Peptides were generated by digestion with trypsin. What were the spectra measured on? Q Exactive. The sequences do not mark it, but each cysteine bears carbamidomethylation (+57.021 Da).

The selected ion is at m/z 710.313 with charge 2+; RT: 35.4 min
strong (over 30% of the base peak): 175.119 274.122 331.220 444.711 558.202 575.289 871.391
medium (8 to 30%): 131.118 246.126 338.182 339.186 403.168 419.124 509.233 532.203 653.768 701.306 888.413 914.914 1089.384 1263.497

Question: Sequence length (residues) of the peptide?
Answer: 11 amino acid residues.

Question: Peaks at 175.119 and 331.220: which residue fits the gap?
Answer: Delta = 156.101; match: arginine (R) (residue mass 156.101).

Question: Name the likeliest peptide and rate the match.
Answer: ICEEPTDEDRR
Confidence in the match: very high, 99%

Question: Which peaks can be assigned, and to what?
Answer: 175.119 (y1); 246.126 (a2); 274.122 (b2); 331.220 (y2); 403.168 (b3); 419.124 (int CEE); 444.711 (y7²⁺); 509.233 (y8²⁺); 532.203 (b4); 558.202 (int PTDED); 575.289 (y4); 653.768 (y10²⁺); 701.306 (prec-H2O²⁺); 871.391 (y7-NH3); 888.413 (y7)